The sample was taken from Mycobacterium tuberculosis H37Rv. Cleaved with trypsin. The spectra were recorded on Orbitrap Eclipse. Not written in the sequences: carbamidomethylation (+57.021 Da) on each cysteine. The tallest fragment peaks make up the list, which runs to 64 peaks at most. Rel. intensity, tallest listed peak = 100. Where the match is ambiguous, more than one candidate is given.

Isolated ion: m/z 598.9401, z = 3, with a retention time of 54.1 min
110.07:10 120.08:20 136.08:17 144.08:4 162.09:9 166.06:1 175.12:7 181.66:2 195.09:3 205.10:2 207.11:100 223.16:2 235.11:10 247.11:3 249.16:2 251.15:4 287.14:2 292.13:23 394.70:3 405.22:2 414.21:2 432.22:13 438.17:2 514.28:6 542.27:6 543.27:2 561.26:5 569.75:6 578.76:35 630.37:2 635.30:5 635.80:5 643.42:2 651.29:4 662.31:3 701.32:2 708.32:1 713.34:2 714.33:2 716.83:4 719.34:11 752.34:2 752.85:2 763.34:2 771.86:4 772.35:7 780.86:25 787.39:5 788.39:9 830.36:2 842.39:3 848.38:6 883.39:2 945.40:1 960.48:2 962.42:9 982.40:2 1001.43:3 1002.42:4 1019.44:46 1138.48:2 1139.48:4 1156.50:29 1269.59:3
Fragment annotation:
* 175.12 = y1 +R
* 432.22 = y4 +GAE
* 561.26 = y5 +E
* 662.31 = y6 +T
* 719.34 = y7 +G
* 848.38 = y8 +E
* 962.42 = y9 +N
* 1019.44 = y10 +G
* 1156.50 = y11 +H
* 578.76 = y11²⁺
* 1269.59 = y12 +I
* 635.30 = y12²⁺
* 716.83 = y13²⁺ +Y
* 752.34 = y14²⁺ +A
* 780.86 = y15²⁺ +G
* 235.11 = b2 +SF
* 292.13 = b3 +G
* 287.14 = y2-NH3
* 414.21 = y4-H2O
* 701.32 = y7-H2O
* 830.36 = y8-H2O
* 945.40 = y9-NH3
* 1001.43 = y10-H2O
* 1002.42 = y10-NH3
* 1138.48 = y11-H2O
* 1139.48 = y11-NH3
* 569.75 = y11-H2O²⁺
* 708.32 = y13-NH3²⁺
* 771.86 = y15-H2O²⁺
* 772.35 = y15-NH3²⁺
* 207.11 = a2
* 195.09 = internal HG
* 205.10 = internal FG
* 223.16 = internal IH-CO
* 251.15 = internal IH
* 405.22 = internal GAYI
* 438.17 = internal HGNE
* 110.07 = Imm-H
* 120.08 = Imm-F
* 136.08 = Imm-Y
* 635.80 = y12²⁺ isotope
* 752.85 = y14²⁺ isotope
Candidates:
#1 SFGAYIHGNEGTEGAER (99%)
Elemental formula: C76H111N23O28
Error: +0.9 ppm
Share of listed intensity explained: 86%
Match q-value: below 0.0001
Species: Mycobacterium tuberculosis
Stretches of unproven order: S1-F2, G14-E16